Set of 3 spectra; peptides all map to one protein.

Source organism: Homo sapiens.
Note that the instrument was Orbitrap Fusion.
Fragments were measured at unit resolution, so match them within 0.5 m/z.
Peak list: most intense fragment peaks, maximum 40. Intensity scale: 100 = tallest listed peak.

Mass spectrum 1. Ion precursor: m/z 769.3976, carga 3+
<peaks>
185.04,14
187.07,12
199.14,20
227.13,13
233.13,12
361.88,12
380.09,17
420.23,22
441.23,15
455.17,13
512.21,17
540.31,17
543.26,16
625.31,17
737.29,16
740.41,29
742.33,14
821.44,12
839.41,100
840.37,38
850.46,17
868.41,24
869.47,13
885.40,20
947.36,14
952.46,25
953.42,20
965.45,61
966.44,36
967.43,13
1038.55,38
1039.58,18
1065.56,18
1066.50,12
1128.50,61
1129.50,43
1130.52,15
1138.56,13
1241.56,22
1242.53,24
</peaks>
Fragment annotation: y3 +WNK[Label:13C(6)15N(2)] = 455.17, y4 +G = 512.21, y6 +TE = 742.33, y7 +P = 839.41, y7^2+ = 420.23, y8 +L = 952.46, y9 +L = 1065.56, b3 +EHL = 380.09, b6 +IDE = 737.29, b8 +LD = 965.45, b9 +Y = 1128.50, b10 +I = 1241.56, y7-H2O = 821.44, b8-H2O = 947.36, y7 isotope = 840.37, b8 isotope = 966.44, y9 isotope = 1066.50, b9 isotope = 1129.50
ID: EHLIDELDYILLPTEGWNK[Label:13C(6)15N(2)]
Chance of being right: 99%

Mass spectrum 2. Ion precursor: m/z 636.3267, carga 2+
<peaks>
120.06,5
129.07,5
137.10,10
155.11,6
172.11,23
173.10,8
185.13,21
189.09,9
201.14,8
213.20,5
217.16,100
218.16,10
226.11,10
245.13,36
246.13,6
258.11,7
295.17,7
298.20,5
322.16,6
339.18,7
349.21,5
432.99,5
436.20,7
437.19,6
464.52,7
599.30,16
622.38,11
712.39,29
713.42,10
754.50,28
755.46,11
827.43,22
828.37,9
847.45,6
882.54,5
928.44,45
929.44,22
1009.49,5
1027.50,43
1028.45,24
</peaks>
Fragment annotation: y1 +R[Label:13C(6)15N(4)] = 185.13, y2 +H = 322.16, y3 +N = 436.20, y4 +Y = 599.30, y5 +I = 712.39, y6 +D = 827.43, y7 +T = 928.44, y8 +V = 1027.50, b2 +MI = 245.13, y8-H2O = 1009.49, a2 = 217.16, y5 isotope = 713.42, y6 isotope = 828.37, y7 isotope = 929.44, y8 isotope = 1028.45
ID: MIVTDIYNHR[Label:13C(6)15N(4)]
Chance of being right: 99%

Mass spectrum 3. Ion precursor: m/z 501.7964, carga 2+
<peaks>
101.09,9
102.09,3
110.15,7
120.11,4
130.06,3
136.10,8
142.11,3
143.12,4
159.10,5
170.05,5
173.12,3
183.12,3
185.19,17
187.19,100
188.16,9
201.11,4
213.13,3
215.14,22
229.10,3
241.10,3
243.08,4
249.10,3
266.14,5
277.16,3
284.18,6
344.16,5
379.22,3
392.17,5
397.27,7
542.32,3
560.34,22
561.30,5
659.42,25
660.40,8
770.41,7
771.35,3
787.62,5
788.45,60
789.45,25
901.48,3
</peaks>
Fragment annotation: y1 +R[Label:13C(6)15N(4)] = 185.19, y2 +V = 284.18, y3 +L = 397.27, y4 +Y = 560.34, y5 +V = 659.42, y6 +E = 788.45, y7 +L = 901.48, b2 +TL = 215.14, b3 +E = 344.16, y2-H2O = 266.14, y3-H2O = 379.22, y4-H2O = 542.32, y6-H2O = 770.41, a2 = 187.19, immonium Y = 136.10, y4 isotope = 561.30, y5 isotope = 660.40, y6 isotope = 789.45
ID: TLEVYLVR[Label:13C(6)15N(4)]
Chance of being right: 99%

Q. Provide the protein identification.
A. Ubiquitin carboxyl-terminal hydrolase 15 (USP15, Q9Y4E8).

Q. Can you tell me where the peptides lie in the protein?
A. EHLIDELDYILLPTEGWNK (81-99), TLEVYLVR (475-482), MIVTDIYNHR (520-529).

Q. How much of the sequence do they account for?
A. 4% coverage, from 37 of 981 residues.